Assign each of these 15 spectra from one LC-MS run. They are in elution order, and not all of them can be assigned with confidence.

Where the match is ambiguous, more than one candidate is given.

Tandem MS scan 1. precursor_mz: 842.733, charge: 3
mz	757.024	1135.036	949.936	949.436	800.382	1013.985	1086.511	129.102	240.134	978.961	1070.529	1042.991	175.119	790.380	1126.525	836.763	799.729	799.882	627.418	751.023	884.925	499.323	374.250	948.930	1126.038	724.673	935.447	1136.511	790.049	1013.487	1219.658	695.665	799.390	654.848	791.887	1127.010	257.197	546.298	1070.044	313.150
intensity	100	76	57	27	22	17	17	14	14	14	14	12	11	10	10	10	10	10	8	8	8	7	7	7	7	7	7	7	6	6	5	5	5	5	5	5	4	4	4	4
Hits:
1. ASVPSGASTGEHEAWELRDGDAKR (high)
Chemical formula: C105H164N34O39; Cleavages seen: 11 of 23; Measured neutral mass: 2525.177 Da
Peak annotations: 175.119 (y1), 240.134 (b3-H2O), 313.150 (internal PSGA), 374.250 (y3), 546.298 (y5), 757.024 (y21^3), 790.049 (y22^3), 790.380 (y22^3 iso1), 791.887 (y13^2), 884.925 (y15^2), 935.447 (y16^2), 978.961 (y17^2), 1042.991 (y19^2), 1086.511 (y20^2), 1126.038 (y21-H2O^2), 1126.525 (y21-NH3^2), 1135.036 (y21^2)

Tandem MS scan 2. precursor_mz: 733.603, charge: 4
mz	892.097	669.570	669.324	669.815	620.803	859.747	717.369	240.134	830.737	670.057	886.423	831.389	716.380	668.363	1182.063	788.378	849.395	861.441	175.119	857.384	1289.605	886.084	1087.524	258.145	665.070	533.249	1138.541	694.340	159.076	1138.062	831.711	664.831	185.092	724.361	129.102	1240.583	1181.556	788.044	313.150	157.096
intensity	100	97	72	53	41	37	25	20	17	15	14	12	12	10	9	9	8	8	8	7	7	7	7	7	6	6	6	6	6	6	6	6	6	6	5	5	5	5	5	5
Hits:
1. ASVPSGASTGEHEAWELRDGDAKRYGGK (high)
Chemical formula: C124H191N39O44; Cleavages seen: 9 of 27; Measured neutral mass: 2930.383 Da
Peak annotations: 129.102 (y1-H2O), 159.076 (b2), 240.134 (b3-H2O), 258.145 (b3), 313.150 (internal PSGA), 668.363 (y12^2), 669.324 (y25^4), 669.570 (y25^4 iso1), 669.815 (y25^4 iso2), 724.361 (y13-NH3^2), 788.044 (y21^3), 788.378 (y21^3 iso1), 830.737 (y23^3), 859.747 (y24^3), 861.441 (y15^2), 892.097 (y25^3), 1087.524 (y19^2), 1138.062 (y20^2), 1181.556 (y21^2), 1182.063 (y21^2 iso1)

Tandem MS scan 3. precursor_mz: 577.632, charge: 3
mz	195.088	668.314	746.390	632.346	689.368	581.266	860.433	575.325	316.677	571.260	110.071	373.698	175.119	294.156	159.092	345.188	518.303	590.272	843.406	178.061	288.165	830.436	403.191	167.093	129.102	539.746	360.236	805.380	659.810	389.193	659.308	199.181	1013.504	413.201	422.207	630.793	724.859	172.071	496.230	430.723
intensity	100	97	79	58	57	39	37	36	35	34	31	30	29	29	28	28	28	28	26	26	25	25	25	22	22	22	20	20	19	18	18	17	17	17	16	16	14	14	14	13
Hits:
1. ILETEDLSPEEATRK (low)
Measured neutral mass: 1729.874 Da
Peak annotations: 129.102 (y1-H2O), 199.181 (a2), 294.156 (y5-NH3^2), 830.436 (y7)
Apparently also in the isolation window: GHVNYPHWSTVGLNGGGGGTGKR, 4+, precursor 577.79. Ions: 175.119 (y1), 195.088 (b2), 360.236 (y3), 518.303 (y5), 571.260 (b5), 575.325 (y6), 632.346 (y7), 668.314 (b6), 689.368 (y8), 746.390 (y9), 860.433 (y10)

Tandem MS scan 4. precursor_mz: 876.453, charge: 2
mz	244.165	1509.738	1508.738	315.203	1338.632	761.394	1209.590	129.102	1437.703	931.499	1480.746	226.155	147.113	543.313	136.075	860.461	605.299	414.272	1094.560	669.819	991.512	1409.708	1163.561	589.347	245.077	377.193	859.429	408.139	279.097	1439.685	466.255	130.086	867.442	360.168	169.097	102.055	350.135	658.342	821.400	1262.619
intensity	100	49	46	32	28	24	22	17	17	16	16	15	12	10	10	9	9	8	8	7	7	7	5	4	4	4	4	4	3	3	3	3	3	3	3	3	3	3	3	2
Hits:
1. GYRIVGDVAYDEVAPK (very high)
Chemical formula: C79H122N20O25; Cleavages seen: 12 of 15; Measured neutral mass: 1750.891 Da
Peak annotations: 102.055 (imm E), 129.102 (y1-H2O), 130.086 (y1-NH3), 136.075 (imm Y), 147.113 (y1), 169.097 (internal AP), 226.155 (y2-H2O), 244.165 (y2), 245.077 (internal DE), 279.097 (internal YD), 315.203 (y3), 350.135 (internal AYD), 360.168 (b3-NH3), 377.193 (b3), 408.139 (internal YDE), 414.272 (y4), 466.255 (b9^2), 543.313 (y5), 589.347 (b5), 605.299 (b11^2), 658.342 (y6), 669.819 (b12^2), 761.394 (b7), 821.400 (y7), 860.461 (b8), 867.442 (parent-H2O^2), 931.499 (b9), 991.512 (y9), 1094.560 (b10), 1163.561 (y11), 1209.590 (b11), 1262.619 (y12), 1338.632 (b12), 1409.708 (a13), 1437.703 (b13), 1480.746 (a14), 1508.738 (b14), 1509.738 (b14 iso1)

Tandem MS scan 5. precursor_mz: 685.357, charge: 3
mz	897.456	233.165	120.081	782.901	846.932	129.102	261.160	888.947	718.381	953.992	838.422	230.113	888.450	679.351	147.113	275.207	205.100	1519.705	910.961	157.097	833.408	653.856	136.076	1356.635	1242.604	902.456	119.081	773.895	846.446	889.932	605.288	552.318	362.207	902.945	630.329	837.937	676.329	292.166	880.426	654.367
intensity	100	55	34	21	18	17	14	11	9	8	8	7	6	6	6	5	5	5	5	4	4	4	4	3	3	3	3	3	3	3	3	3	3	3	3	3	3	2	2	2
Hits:
1. FITQEEIERINENYKK (very high)
Chemical formula: C91H144N24O30; Cleavages seen: 10 of 15; Measured neutral mass: 2053.049 Da
Peak annotations: 120.081 (imm F), 129.102 (y1-H2O), 136.076 (imm Y), 147.113 (y1), 230.113 (internal TQ), 233.165 (a2), 261.160 (b2), 275.207 (y2), 292.166 (internal YK), 362.207 (b3), 552.318 (y4), 630.329 (b10^2), 653.856 (y10^2), 679.351 (parent-H2O^3), 718.381 (y11^2), 773.895 (y12-H2O^2), 782.901 (y12^2), 837.937 (y13-H2O^2), 838.422 (y13-NH3^2), 846.932 (y13^2), 888.450 (y14-H2O^2), 888.947 (y14-NH3^2), 897.456 (y14^2), 953.992 (y15^2)

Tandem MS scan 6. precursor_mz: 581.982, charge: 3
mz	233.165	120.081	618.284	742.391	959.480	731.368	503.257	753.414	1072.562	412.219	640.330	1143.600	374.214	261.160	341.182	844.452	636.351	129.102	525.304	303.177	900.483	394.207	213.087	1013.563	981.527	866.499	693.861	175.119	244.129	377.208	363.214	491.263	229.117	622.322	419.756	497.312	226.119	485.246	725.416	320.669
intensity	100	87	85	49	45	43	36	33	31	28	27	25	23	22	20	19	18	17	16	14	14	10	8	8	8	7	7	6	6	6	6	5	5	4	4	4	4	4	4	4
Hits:
1. FLPDKAIDILDEAGAR (very high)
Chemical formula: C78H126N20O25; Cleavages seen: 13 of 15; Measured neutral mass: 1742.924 Da
Peak annotations: 120.081 (imm F), 175.119 (y1), 213.087 (internal PD), 229.117 (internal ID), 233.165 (a2), 244.129 (internal DK), 261.160 (b2), 303.177 (y3), 341.182 (internal PDK), 374.214 (y4), 412.219 (internal PDKA), 485.246 (y5-H2O), 503.257 (y5), 525.304 (internal PDKAI), 618.284 (y6), 636.351 (y12^2), 640.330 (internal PDKAID), 693.861 (y13^2), 731.368 (y7), 742.391 (y14^2), 844.452 (y8), 900.483 (b8), 959.480 (y9), 1013.563 (b9), 1072.562 (y10), 1143.600 (y11)

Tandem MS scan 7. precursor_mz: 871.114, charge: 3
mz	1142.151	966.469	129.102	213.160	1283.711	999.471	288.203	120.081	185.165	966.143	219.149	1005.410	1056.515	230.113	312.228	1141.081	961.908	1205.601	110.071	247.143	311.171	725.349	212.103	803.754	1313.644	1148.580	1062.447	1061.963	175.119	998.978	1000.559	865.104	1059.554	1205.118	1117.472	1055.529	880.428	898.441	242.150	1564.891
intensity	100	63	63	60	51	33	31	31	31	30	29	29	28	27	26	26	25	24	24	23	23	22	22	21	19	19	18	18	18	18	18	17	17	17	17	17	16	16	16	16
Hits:
1. MAKYNQLLRIEEELGNDAVYGGK (low)
Measured neutral mass: 2610.320 Da
Peak annotations: 129.102 (y1-H2O), 803.754 (y21^3), 865.104 (parent-H2O^3), 880.428 (y9), 1059.554 (y19^2), 1141.081 (y20^2), 1205.118 (y21^2)

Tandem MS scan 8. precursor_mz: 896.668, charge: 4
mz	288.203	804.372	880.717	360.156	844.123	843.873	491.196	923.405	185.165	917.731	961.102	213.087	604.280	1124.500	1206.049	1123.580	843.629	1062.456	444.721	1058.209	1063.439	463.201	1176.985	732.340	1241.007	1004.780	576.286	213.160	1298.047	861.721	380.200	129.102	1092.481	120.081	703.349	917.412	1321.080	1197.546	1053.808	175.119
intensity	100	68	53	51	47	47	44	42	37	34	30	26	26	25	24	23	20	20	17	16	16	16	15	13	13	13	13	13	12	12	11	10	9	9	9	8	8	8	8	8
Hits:
1. VIPDFMIQGGDPTGTGMGGPGYRFEDECRPDLR (high)
Chemical formula: C154H235N43O50S3; Cleavages seen: 12 of 32; Measured neutral mass: 3582.643 Da
Peak annotations: 120.081 (imm F), 175.119 (y1), 185.165 (a2), 213.087 (internal PD), 213.160 (b2), 288.203 (y2), 360.156 (internal PDF), 380.200 (y6^2), 444.721 (y7^2), 491.196 (internal PDFM), 604.280 (internal PDFMI), 703.349 (b6), 732.340 (internal PDFMIQ), 804.372 (y22^3), 843.629 (y31^4), 843.873 (y31^4 iso1), 844.123 (y31^4 iso2), 861.721 (y24^3), 880.717 (y25^3), 923.405 (y26^3), 961.102 (y27^3), 1004.780 (y28^3), 1053.808 (y29^3), 1124.500 (y31^3), 1197.546 (y22-NH3^2), 1206.049 (y22^2)

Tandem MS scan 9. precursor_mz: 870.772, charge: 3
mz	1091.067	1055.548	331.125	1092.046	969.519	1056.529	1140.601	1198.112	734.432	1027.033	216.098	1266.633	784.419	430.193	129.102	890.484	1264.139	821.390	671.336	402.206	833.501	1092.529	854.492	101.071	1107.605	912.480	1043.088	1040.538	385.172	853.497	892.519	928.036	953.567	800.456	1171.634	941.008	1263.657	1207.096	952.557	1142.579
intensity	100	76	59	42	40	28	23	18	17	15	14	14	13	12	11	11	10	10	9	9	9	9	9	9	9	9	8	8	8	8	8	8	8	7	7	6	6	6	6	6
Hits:
1. TNDVAGDGTTTATVLAESIYREGLR (high)
Chemical formula: C109H180N32O42; Cleavages seen: 8 of 24; Measured neutral mass: 2609.294 Da
Peak annotations: 216.098 (b2), 331.125 (b3), 430.193 (b4), 890.484 (y16^2), 941.008 (y17^2), 969.519 (y18^2), 1027.033 (y19^2), 1055.548 (y20^2), 1091.067 (y21^2), 1140.601 (y22^2), 1198.112 (y23^2)

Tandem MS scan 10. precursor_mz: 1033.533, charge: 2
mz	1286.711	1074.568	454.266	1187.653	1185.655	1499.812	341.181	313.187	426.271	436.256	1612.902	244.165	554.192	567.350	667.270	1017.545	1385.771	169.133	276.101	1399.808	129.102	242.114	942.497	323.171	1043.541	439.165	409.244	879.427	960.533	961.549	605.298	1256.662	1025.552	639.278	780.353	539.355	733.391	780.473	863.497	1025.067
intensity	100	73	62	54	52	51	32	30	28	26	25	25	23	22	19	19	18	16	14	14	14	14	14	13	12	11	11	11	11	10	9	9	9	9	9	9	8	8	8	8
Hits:
1. M(+15.99)QYDLIVIGGGPAGYVGAIR (high)
Chemical formula: C93H148N24O27S; Cleavages seen: 9 of 19; Measured neutral mass: 2065.051 Da
Peak annotations: 276.101 (b2), 439.165 (b3), 554.192 (b4), 639.278 (a5), 667.270 (b5), 780.353 (b6), 879.427 (b7), 960.533 (y10), 1017.545 (y11), 1074.568 (y12), 1187.653 (y13), 1286.711 (y14), 1399.808 (y15)
Apparently also in the isolation window: SGPVLINVTPELLKTMEPK, 2+, precursor 1033.58. Ions: 242.114 (b3), 244.165 (y2), 341.181 (b4), 454.266 (b5), 567.350 (b6), 605.298 (y5), 733.391 (y6), 1185.655 (y10), 1385.771 (y12), 1499.812 (y13), 1612.902 (y14)

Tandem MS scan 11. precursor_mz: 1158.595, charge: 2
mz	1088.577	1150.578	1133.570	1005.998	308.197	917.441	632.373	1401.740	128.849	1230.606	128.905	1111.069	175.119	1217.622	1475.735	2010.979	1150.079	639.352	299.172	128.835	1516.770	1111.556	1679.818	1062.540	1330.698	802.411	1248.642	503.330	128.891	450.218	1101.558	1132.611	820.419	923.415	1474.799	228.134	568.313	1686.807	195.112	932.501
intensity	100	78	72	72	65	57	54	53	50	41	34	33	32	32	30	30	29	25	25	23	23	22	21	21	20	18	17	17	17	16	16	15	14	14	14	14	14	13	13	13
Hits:
1. LNALDDSINLDSILQEQMKR (high)
Chemical formula: C97H166N28O35S; Cleavages seen: 5 of 19; Measured neutral mass: 2315.175 Da
Peak annotations: 175.119 (y1), 228.134 (b2), 299.172 (b3), 932.501 (y7), 1062.540 (b19-H2O^2), 1132.611 (y9), 1150.079 (parent-NH3^2), 1150.578 (parent-NH3^2 iso1), 1230.606 (y10-NH3)

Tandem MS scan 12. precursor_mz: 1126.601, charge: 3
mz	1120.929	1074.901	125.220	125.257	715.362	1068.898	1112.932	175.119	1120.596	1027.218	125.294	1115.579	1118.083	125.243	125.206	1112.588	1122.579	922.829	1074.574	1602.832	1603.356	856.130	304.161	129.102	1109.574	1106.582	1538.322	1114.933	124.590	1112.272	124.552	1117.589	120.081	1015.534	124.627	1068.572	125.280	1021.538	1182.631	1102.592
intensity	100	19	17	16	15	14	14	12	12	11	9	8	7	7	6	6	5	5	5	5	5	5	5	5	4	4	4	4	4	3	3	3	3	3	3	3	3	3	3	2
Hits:
1. AIDAIEAEGGRVAAALVLLDREEGGRQAIEER (low)
Measured neutral mass: 3376.781 Da
Peak annotations: 175.119 (y1), 304.161 (y2), 715.362 (y12^2), 1015.534 (y9), 1117.589 (b22^2), 1118.083 (b22^2 iso1), 1120.596 (parent-H2O^3), 1120.929 (parent-NH3^3), 1182.631 (b12)

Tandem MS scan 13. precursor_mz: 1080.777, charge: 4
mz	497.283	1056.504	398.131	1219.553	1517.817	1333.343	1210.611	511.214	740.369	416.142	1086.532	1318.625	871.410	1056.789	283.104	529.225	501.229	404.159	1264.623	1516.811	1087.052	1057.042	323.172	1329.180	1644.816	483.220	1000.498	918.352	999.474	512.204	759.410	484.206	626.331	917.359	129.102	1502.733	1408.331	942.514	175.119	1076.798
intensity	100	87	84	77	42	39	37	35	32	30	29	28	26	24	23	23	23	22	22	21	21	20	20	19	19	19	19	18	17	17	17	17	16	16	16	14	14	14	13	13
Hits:
1. EGNDLYNEMIESGVINLEKPEESKVALVYGQMNEPPGAR (high)
Chemical formula: C186H295N49O65S2; Cleavages seen: 12 of 38; Measured neutral mass: 4319.079 Da
Peak annotations: 175.119 (y1), 283.104 (b3-H2O), 323.172 (internal PPGA), 398.131 (b4-H2O), 416.142 (b4), 497.283 (y5), 501.229 (a5), 511.214 (b5-H2O), 512.204 (b5-NH3), 529.225 (b5), 626.331 (y6), 740.369 (y7), 871.410 (y8), 917.359 (b8-H2O), 918.352 (b8-NH3), 999.474 (y9), 1086.532 (y20^2), 1219.553 (y11), 1264.623 (y34^3), 1318.625 (y12), 1502.733 (y14)

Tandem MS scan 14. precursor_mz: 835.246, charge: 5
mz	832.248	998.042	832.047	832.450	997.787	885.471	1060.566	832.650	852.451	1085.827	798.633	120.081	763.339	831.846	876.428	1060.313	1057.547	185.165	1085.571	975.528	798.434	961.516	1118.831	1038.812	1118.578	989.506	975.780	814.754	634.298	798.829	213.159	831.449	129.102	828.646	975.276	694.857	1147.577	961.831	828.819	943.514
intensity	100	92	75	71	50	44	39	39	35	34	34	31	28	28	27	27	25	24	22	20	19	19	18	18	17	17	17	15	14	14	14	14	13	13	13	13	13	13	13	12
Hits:
1. (-17.03)-QFEFIRGPVFANIVLADEINRAP(+15.99)AKTQSALLEAMQER (low)
Measured neutral mass: 4171.194 Da
Peak annotations: 120.081 (imm F), 634.298 (y5), 763.339 (y6), 876.428 (y7), 989.506 (y8), 1057.547 (b9), 1147.577 (y10)

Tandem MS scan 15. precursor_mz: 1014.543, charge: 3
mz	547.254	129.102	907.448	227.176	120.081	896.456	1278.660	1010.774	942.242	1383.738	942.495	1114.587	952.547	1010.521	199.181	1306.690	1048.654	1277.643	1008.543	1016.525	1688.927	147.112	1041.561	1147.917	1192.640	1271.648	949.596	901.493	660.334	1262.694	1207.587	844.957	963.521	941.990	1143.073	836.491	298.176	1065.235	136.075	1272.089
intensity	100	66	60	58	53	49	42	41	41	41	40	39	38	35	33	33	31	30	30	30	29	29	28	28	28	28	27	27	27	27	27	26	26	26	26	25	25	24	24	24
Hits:
1. LRPIVEQIVSIEESWNGKGQEFLLEK (high)
Chemical formula: C138H221N35O42; Cleavages seen: 7 of 25; Measured neutral mass: 3040.607 Da
Peak annotations: 120.081 (imm F), 129.102 (y1-H2O), 147.112 (y1), 836.491 (b7), 949.596 (b8), 963.521 (y8), 1008.543 (parent-H2O^3), 1048.654 (b9), 1262.694 (y11), 1383.738 (b24^2)

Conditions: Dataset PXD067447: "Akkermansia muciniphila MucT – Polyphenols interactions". Species sampled: Akkermansia muciniphila ATCC BAA-835. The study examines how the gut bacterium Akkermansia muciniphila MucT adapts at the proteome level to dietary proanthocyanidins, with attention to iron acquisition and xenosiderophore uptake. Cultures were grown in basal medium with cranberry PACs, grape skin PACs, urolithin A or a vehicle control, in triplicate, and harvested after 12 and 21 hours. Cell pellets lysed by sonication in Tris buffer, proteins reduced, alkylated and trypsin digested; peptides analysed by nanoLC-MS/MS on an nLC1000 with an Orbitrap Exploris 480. Protein cleavage by trypsin. Run on Orbitrap Exploris 480, fragmented with HCD.